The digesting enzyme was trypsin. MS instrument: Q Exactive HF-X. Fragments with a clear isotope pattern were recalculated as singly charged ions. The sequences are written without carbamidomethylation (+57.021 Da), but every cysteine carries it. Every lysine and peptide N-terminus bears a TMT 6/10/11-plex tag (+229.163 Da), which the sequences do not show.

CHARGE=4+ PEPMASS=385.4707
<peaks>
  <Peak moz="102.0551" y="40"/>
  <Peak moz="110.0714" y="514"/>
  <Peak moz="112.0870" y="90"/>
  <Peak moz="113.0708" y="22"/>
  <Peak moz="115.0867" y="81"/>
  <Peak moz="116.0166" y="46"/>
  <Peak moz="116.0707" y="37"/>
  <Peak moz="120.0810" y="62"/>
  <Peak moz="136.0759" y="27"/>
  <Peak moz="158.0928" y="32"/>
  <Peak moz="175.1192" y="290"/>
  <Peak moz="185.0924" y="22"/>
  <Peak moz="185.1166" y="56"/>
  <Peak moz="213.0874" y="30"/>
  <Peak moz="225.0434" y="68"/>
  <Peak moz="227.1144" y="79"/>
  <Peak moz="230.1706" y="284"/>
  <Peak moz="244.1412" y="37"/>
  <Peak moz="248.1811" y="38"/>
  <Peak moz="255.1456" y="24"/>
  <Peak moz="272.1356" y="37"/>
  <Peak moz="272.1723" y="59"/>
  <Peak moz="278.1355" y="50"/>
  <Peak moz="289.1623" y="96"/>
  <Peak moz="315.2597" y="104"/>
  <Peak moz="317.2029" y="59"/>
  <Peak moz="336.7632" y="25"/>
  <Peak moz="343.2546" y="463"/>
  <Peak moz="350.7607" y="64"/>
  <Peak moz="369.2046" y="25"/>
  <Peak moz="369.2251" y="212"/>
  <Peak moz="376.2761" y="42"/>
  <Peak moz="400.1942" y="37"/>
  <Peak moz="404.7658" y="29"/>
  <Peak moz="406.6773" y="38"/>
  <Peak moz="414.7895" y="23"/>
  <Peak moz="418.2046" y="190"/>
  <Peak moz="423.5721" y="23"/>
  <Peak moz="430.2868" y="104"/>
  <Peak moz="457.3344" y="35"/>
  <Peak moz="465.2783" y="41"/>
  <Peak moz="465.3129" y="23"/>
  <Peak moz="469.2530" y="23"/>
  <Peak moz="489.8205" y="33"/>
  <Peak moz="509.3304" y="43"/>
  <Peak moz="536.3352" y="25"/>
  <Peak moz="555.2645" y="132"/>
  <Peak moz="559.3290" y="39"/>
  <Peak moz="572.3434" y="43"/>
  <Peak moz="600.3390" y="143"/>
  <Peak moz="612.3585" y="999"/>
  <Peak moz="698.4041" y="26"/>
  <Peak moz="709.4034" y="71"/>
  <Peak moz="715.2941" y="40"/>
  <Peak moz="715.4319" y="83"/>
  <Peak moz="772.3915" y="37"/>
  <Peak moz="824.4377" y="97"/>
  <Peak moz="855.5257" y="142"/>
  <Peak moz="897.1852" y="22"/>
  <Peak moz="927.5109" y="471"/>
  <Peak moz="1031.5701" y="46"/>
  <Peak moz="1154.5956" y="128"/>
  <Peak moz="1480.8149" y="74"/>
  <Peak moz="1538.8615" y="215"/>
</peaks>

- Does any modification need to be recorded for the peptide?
  Negative.

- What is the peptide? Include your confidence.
  SIERPDSRPPR
Reliability: 99%

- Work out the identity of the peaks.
  612.3585,y(5)
927.5109,b(6)
175.1192,y(1)
230.1706,intact tag
1538.8615,precursor
369.2251,y(3)
430.2868,b(2)
824.4377,y(7)
112.0870,imm. R-NH3
715.4319,b(4)
317.2029,b(1)
272.1723,y(2)
185.1166,y(3)(2+)
102.0551,imm. E
559.3290,b(3)
158.0928,y(1)-NH3
698.4041,b(4)-NH3
255.1456,y(2)-NH3

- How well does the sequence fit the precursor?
  The expected m/z is 385.4705, making the error +0.6 ppm.

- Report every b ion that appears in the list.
  b1, b2, b3, b4 and b6.